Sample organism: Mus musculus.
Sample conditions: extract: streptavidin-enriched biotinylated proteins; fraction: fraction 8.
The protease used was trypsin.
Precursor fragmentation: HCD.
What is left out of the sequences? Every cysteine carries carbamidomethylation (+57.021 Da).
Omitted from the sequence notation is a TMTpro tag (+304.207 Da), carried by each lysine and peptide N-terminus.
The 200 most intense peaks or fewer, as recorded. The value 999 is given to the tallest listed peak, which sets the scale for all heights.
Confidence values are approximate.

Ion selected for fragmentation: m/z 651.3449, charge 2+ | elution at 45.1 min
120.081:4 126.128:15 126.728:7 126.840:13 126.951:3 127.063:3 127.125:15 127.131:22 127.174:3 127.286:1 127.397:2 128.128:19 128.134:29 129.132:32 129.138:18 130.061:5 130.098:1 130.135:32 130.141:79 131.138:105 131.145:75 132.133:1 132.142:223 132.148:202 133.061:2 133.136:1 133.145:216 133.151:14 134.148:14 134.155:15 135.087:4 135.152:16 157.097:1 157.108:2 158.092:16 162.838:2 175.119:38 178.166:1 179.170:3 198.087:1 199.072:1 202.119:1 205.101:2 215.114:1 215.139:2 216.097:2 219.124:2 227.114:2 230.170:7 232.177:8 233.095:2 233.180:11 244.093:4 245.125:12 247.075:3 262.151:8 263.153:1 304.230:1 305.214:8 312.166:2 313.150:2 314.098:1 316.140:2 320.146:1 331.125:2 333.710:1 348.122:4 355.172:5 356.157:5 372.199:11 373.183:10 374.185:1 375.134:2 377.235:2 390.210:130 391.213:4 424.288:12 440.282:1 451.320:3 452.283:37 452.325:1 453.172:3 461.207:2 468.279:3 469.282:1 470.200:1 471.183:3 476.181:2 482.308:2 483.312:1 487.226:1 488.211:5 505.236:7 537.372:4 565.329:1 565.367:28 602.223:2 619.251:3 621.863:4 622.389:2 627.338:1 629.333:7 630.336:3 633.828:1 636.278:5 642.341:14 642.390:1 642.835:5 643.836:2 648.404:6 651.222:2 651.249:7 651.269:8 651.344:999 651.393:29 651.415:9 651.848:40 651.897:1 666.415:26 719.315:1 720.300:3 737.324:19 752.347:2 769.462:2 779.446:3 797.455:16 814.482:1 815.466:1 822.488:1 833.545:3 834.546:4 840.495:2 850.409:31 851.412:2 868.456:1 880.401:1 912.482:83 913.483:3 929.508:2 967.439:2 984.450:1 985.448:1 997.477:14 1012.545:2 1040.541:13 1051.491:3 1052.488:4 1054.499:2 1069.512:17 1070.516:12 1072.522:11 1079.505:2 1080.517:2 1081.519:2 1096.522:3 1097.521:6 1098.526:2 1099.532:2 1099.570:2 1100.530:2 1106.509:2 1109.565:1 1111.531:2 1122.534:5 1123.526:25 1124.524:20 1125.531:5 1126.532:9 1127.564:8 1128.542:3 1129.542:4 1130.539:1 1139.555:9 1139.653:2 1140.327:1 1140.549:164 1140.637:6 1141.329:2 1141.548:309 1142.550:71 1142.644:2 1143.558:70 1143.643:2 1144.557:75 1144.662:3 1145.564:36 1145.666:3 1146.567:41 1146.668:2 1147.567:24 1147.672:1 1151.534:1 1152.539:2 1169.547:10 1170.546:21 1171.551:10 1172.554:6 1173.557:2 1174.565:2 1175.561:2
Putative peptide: FITMDQSR [firm, 99%]
Modified residues: only the fixed ones | Chemical formula: C50[13C]7H93N13[15N]2O17S | Theoretical neutral mass: 1300.6770 Da | Error: -1.4 ppm | Explained intensity: 69% | Cleavages seen: 7 of 7 | Neutral mass: 1300.675 Da | Order taken from the database: none
Labelled peaks: 175.119 = y1; 262.151 = y2; 390.210 = y3; 505.236 = y4; 636.278 = y5; 737.324 = y6; 850.409 = y7; 452.283 = b1; 565.367 = b2; 666.415 = b3; 797.455 = b4; 912.482 = b5; 1040.541 = b6; 1127.564 = b7; 157.108 = y1-H2O; 158.092 = y1-NH3; 245.125 = y2-NH3; 372.199 = y3-H2O; 373.183 = y3-NH3; 487.226 = y4-H2O; 488.211 = y4-NH3; 619.251 = y5-NH3; 719.315 = y6-H2O; 720.300 = y6-NH3; 648.404 = b3-H2O; 779.446 = b4-H2O; 1109.565 = b7-H2O; 424.288 = a1; 537.372 = a2; 769.462 = a4; 1012.545 = a6; 642.341 = prec-H2O^2+; 651.344 = prec^2+; 198.087 = internal QS-H2O; 205.101 = internal TM-CO; 215.139 = internal IT; 216.097 = internal QS; 233.095 = internal TM; 244.093 = internal DQ; 247.075 = internal MD; 331.125 = internal DQS; 348.122 = internal TMD; 375.134 = internal MDQ; 461.207 = internal ITMD; 476.181 = internal TMDQ; 120.081 = imm. F; 305.214 = tag ion; 126.128 = reporter; 127.125 = reporter; 127.131 = reporter; 128.128 = reporter; 128.134 = reporter; 129.132 = reporter; 129.138 = reporter; 130.135 = reporter; 130.141 = reporter; 131.138 = reporter; 131.145 = reporter; 132.142 = reporter; 132.148 = reporter; 133.145 = reporter; 133.151 = reporter; 134.148 = reporter; 134.155 = reporter; 135.152 = reporter; 263.153 = y2 iso1; 374.185 = y3-NH3 iso1; 391.213 = y3 iso1; 651.848 = prec^2+ iso1; 851.412 = y7 iso1; 913.483 = b5 iso1